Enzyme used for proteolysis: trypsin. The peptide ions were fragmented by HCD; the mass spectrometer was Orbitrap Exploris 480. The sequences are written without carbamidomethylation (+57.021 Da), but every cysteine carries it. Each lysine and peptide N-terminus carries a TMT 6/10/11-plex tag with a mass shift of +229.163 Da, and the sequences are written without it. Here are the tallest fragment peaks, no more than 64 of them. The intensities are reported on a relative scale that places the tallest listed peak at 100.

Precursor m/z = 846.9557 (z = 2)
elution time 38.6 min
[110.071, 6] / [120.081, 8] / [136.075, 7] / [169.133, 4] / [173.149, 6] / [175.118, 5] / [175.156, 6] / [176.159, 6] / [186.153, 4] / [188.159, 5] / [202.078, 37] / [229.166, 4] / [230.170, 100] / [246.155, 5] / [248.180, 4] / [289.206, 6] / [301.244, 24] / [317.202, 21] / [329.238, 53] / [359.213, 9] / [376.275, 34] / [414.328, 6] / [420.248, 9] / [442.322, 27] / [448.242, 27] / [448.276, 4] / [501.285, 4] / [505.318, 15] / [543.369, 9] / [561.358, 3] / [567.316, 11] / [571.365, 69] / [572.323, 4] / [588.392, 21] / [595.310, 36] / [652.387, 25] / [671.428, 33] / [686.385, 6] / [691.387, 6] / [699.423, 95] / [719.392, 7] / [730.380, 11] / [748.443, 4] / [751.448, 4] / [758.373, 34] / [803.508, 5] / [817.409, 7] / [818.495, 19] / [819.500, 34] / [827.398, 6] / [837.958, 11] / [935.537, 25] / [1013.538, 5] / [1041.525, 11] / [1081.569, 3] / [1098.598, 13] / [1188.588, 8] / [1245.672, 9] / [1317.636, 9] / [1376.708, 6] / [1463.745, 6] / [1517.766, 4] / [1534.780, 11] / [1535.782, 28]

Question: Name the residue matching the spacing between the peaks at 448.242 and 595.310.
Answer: Here the gap is 147.068, a match for phenylalanine (F) with its residue mass of 147.068.

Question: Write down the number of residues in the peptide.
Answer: Number of residues: 10.

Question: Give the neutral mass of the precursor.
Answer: A neutral mass of 1691.897 Da follows from (m/z − 1.00728) × 2.

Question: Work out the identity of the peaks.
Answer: 376.275 y1 +K | 505.318 y2 +E | 652.387 y3 +F | 751.448 y4 +V | 935.537 y6 +SP | 1098.598 y7 +Y | 1245.672 y8 +F | 1376.708 y9 +M | 317.202 b1 +S | 448.242 b2 +M | 595.310 b3 +F | 758.373 b4 +Y | 1041.525 b7 +SPV | 1188.588 b8 +F | 1317.636 b9 +E | 1081.569 y7-17 | 827.398 b5-18 | 289.206 a1 | 420.248 a2 | 567.316 a3 | 730.380 a4 | 1013.538 a7 | 837.958 parent-18(2+) | 120.081 imm F | 136.075 imm Y | 230.170 cleaved tag

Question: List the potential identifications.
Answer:
- SMFYSPVFEK, probability 99%

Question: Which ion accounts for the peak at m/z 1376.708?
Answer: m/z 1376.708 is due to y9, that is, the last 9 residues (MFYSPVFEK), charge 1+.